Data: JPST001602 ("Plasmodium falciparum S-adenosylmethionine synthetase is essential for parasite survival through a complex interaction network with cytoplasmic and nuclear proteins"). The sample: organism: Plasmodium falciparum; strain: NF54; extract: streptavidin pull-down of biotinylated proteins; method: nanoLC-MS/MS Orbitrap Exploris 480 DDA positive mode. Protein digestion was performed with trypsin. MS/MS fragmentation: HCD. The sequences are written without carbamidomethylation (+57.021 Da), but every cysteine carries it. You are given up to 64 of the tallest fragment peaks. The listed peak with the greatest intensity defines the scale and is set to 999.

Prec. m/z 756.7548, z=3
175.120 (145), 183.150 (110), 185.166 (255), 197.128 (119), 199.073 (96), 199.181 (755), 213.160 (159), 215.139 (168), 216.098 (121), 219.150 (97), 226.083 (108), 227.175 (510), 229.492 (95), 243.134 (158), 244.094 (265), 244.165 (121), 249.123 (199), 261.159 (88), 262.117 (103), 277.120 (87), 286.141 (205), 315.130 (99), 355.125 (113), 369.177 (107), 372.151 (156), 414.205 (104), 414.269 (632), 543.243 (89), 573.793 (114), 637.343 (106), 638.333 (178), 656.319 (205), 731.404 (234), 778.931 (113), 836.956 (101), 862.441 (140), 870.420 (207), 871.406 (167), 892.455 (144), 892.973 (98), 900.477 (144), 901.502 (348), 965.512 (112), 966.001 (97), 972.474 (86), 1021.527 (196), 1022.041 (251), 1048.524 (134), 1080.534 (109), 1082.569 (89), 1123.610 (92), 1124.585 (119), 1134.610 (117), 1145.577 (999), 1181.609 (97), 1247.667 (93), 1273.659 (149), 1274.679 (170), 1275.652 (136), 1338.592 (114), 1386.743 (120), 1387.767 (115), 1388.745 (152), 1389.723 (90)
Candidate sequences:
#1 LLLEQDGIIKPWMGGEISLR: firm, 99%
Monoisotopic mass: 2267.2348 Da; Share of listed intensity explained: 39%; Bonds covered: 10 of 19; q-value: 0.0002; Cleavage: one end was not made by the enzyme; Residues whose order the peaks leave open: L3-E4, Q5-D6, G7-I8, G14-L19
Peaks accounted for: {"y10": 1145.577, "a2": 199.181, "b2": 227.175, "internal GGE": 244.094, "y7": 731.404, "internal DGI": 286.141, "y18++": 1021.527, "y11": 1273.659, "y1": 175.120, "y16++": 900.477, "y8": 862.441, "y9": 1048.524, "y12": 1386.743, "y14++": 778.931, "internal GGE-H2O": 226.083, "y11++": 637.343}